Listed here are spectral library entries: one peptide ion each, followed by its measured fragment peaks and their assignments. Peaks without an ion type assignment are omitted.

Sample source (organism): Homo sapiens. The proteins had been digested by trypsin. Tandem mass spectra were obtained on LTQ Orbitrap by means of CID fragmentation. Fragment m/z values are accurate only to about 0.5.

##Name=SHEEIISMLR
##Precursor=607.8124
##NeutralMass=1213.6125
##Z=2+
	225.2/467 "b2"
	354.3/191 "b3"
	506.6/635 "y4"
	596.1/353 "b5"
	598.8/1000 "p-H2O 2+"
	691.5/219 "b6-H2O"
	709.5/105 "b6"
	861.7/420 "y7"
	990.6/986 "y8"
	1040.6/168 "b9"
Certainty: very strong, 99%